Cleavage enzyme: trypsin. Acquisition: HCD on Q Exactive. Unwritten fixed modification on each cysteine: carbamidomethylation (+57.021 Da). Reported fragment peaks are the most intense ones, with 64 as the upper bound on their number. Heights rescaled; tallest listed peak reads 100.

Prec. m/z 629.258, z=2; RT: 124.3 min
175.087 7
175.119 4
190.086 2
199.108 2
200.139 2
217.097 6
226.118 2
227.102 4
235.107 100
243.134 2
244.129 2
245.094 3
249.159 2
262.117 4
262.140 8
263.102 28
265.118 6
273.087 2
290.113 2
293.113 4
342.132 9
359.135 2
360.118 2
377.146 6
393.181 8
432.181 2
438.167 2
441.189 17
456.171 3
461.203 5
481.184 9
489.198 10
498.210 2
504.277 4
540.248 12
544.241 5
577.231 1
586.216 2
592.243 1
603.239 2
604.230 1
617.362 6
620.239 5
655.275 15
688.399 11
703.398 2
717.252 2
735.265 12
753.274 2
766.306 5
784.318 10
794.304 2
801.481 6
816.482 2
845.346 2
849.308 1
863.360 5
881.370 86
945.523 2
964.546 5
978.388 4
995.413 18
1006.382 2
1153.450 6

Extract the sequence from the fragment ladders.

Neutral mass 1256.501 Da (precursor m/z 629.258, 2+).

y ladder from the C-terminus, baseline water + proton = 19.018:
y2 262.140: +243.122 = possibly D + K, or R + S
y3 393.181: +131.041 = M
y4 540.248: +147.067 = F
y5 655.275: +115.027 = D
y6 784.318: +129.043 = E
y7 881.370: +97.052 = P
y8 995.413: +114.043 = N
Subtract the last y ion from the whole peptide (MH+): 262.10 = possibly D + F, or M + M

b ions, from the N-terminus, starting at a proton (1.007):
b2 263.102: +262.095 = possibly D + F, or M + M
b3 377.146: +114.044 = N
b5 603.239: +226.093 = possibly E + P

The steps fix [gap 262.095]NPEDFM[gap 243.122], where a mass stands for residues that they leave open.

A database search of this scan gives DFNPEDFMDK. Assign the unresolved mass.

DF weighs 262.095, for the gap of 262.095.
DK weighs 243.122, for the gap of 243.122.
The peptide's calculated mass is 1256.502 Da.

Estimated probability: 99%
Marked peaks: 262.140 [y_2], 393.181 [y_3], 540.248 [y_4], 655.275 [y_5], 784.318 [y_6], 881.370 [y_7], 441.189 [y_7^2], 995.413 [y_8], 498.210 [y_8^2], 263.102 [b_2], 377.146 [b_3], 603.239 [b_5], 244.129 [y_2-18], 766.306 [y_6-18], 863.360 [y_7-18], 432.181 [y_7-18^2], 978.388 [y_8-17], 245.094 [b_2-18], 359.135 [b_3-18], 360.118 [b_3-17], 586.216 [b_5-17], 235.107 [a_2], 199.108 [int PE-28], 227.102 [int PE], 262.117 [int FN], 342.132 [int PED], 456.171 [int NPED], 489.198 [int PEDF], 620.239 [int PEDFM], 735.265 [int PEDFMD]
Another precursor seems to contribute: EYYLAITLDR/2 at m/z 628.83, with 175.119 [y_1], 293.113 [b_2], 504.277 [y_4], 617.362 [y_5], 688.399 [y_6], 801.481 [y_7], 964.546 [y_8]